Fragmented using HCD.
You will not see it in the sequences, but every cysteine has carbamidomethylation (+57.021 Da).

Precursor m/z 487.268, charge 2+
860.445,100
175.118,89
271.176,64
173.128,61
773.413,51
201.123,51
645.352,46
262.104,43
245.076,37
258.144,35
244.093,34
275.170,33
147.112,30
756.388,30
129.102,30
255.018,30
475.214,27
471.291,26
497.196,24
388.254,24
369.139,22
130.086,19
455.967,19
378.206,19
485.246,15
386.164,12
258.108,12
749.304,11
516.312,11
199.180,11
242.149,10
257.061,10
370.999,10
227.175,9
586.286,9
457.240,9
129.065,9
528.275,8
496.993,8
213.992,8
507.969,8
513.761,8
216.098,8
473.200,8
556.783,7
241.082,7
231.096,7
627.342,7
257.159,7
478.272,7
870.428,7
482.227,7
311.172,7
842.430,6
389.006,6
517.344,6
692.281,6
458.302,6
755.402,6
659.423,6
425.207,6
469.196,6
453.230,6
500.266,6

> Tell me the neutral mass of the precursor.
By the relation M = (m/z − 1.00728) × 2, M is 972.521 Da.

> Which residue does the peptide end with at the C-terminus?
Lysine, i.e. K.

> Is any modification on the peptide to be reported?
No reportable modification.

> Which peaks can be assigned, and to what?
147.112 -> y1 +K, 275.170 -> y2 +Q, 388.254 -> y3 +I, 516.312 -> y4 +Q, 645.352 -> y5 +E, 773.413 -> y6 +Q, 860.445 -> y7 +S, 201.123 -> b2 +LS, 586.286 -> b5 +QEQ, 129.102 -> y1-18, 130.086 -> y1-17, 257.159 -> y2-18, 258.144 -> y2-17, 627.342 -> y5-18, 755.402 -> y6-18, 756.388 -> y6-17, 378.206 -> y6-18(2+), 842.430 -> y7-18, 311.172 -> b3-18, 173.128 -> a2, 216.098 -> int. SQ, 242.149 -> int. QI, 258.108 -> int. QE, 386.164 -> int. QEQ, 473.200 -> int. SQEQ

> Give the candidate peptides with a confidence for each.
LSQEQIQK - very high, 99%

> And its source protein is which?
Reticulon-1 (RTN1, Q16799), residues 667 to 674.